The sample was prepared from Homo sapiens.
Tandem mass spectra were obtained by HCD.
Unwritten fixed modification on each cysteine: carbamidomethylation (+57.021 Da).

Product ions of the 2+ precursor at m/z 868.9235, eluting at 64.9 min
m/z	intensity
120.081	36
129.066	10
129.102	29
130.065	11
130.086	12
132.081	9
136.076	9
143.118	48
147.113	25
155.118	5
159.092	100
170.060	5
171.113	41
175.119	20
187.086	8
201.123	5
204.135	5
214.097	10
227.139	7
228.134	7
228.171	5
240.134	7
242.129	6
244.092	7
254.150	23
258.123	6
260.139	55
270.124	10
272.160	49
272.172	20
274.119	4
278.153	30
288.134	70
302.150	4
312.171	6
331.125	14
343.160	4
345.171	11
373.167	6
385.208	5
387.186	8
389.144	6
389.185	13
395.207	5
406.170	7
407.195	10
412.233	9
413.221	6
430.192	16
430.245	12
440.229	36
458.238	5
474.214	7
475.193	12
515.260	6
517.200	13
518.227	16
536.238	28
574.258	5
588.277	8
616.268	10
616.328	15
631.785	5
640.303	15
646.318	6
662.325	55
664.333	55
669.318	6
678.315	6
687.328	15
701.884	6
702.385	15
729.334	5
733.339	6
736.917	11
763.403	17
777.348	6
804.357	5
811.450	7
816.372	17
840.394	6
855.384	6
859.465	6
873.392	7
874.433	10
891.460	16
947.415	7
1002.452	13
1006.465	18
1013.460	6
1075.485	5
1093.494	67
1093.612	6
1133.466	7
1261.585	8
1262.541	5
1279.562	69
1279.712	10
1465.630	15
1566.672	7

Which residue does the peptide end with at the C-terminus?
K, that is, lysine.

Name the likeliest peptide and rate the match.
AVTWWSDQVKEEMK
ID confidence: 99%

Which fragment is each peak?
129.10 [y1-H2O], 130.09 [y1-NH3], 143.12 [a2], 147.11 [y1], 159.09 [W immonium], 171.11 [b2], 254.15 [b3-H2O], 272.16 [b3], 278.15 [y2], 331.13 [internal SDQ], 343.16 [internal DQV], 387.19 [internal KEE], 389.14 [internal WSD], 389.19 [y3-H2O], 407.20 [y3], 430.19 [internal SDQV], 430.25 [a4], 440.23 [b4-H2O], 458.24 [b4], 474.21 [internal TWW], 517.20 [internal WSDQ], 518.23 [y4-H2O], 536.24 [y4], 631.79 [y10-NH3²⁺], 640.30 [y10²⁺], 646.32 [y5-H2O], 664.33 [y5], 733.34 [y11²⁺], 763.40 [y6], 874.43 [y7-NH3], 891.46 [y7], 1261.59 [y10-H2O]

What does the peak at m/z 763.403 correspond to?
Identity of m/z 763.403: y6 - the last 6 residues (VKEEMK), charge 1+.

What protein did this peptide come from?
Dihydropyrimidinase (DPYS, Q14117), residues 134 to 147.

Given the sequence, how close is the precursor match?
Computed m/z 868.9193, giving +4.9 ppm error.